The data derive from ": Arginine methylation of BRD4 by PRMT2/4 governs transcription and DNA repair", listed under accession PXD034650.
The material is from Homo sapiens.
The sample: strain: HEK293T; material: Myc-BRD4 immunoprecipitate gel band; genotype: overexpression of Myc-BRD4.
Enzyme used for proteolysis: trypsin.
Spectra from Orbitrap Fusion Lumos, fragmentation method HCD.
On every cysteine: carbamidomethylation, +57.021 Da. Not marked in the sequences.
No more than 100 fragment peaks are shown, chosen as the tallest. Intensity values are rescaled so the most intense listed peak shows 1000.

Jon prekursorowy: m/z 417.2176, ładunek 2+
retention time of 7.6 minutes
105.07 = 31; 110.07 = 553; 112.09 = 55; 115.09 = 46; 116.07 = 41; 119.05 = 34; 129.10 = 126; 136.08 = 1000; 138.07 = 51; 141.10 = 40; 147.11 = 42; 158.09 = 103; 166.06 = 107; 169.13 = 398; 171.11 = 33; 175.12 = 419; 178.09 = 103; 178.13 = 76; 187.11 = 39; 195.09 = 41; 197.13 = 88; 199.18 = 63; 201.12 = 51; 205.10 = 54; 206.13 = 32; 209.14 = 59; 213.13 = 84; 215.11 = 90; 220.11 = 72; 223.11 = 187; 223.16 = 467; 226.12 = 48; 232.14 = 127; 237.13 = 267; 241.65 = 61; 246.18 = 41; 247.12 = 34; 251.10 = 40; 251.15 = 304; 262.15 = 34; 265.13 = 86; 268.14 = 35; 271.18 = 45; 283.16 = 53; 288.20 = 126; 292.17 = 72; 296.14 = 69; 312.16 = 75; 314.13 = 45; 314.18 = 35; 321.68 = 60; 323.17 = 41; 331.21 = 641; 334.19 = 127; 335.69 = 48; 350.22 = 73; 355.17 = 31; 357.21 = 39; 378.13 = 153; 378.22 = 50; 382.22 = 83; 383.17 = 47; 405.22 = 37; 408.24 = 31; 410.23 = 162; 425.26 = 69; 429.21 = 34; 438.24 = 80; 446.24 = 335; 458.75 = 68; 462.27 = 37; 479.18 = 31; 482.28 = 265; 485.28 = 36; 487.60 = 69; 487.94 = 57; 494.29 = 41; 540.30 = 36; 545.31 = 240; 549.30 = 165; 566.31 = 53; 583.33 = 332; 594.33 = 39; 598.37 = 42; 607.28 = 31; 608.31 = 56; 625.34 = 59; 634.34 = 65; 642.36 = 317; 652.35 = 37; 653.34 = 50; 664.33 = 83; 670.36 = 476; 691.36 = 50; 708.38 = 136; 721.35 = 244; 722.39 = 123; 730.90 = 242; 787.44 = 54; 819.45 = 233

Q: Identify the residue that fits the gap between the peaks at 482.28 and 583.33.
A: The observed gap, 101.05, agrees with the residue mass of threonine (T), 101.05.

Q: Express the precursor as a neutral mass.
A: 832.421 Da, calculated as (m/z − 1.00728) × 2.

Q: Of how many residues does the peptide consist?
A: It has 7 residues.

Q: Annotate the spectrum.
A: y1 at 175.12, y2 at 288.20, y3 at 425.26, y4 at 482.28, y4²⁺ at 241.65, y5 at 583.33, y5²⁺ at 292.17, y6 at 670.36, y6²⁺ at 335.69, b2 at 251.10, y1-NH3 at 158.09, y2-NH3 at 271.18, y3-NH3 at 408.24, y5-NH3 at 566.31, y5-H2O²⁺ at 283.16, y6-H2O at 652.35, y6-NH3 at 653.34, a2 at 223.11, internal TGH at 296.14, internal STGH at 383.17, immonium H at 110.07, immonium R-NH3 at 112.09, immonium Y at 136.08

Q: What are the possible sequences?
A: YSTGHLR
Estimated confidence: 0.99
Other candidates: none

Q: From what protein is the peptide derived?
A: Bromodomain-containing protein 4 (BRD4, O60885), residues 1054 to 1060.

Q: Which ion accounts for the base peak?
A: The ion immonium Y accounts for m/z 136.08: the immonium ion of tyrosine.

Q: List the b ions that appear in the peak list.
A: b2.

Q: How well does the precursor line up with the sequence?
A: Using the theoretical m/z of 417.2169, one obtains an error of +1.8 ppm.